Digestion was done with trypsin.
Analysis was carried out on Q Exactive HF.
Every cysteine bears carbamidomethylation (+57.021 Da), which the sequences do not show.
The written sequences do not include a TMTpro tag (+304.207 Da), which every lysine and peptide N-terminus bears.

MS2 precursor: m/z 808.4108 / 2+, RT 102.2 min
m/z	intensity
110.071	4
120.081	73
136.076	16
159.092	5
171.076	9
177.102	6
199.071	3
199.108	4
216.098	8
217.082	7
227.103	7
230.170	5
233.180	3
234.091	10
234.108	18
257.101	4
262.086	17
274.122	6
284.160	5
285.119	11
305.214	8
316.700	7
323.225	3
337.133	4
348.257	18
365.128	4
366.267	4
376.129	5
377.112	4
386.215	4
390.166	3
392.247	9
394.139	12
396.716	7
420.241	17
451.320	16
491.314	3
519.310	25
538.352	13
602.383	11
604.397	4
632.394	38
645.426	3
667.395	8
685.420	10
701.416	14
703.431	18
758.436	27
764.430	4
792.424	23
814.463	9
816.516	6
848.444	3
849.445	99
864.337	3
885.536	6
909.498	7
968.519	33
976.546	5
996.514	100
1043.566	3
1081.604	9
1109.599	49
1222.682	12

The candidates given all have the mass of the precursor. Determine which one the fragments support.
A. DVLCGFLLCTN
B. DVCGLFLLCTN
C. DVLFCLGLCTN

DVLCGFLLCTN, candidate A. Ion types: b and y; matched: 10 for A, 8 for B and 7 for C.

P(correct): 0.99
Annotation:
120.081  immonium F
216.098  y2-H2O
217.082  y2-NH3
234.091  internal-CT-CO
234.108  y2
262.086  internal-CT
274.122  internal-LC
305.214  cleaved tag
365.128  internal-CGF
376.129  y3-H2O
377.112  y3-NH3
392.247  a1
394.139  y3
420.241  b1
491.314  a2
519.310  b2
604.397  a3
632.394  b3
764.430  a4
792.424  b4
849.445  b5
968.519  a6
996.514  b6
1081.604  a7
1109.599  b7
1222.682  b8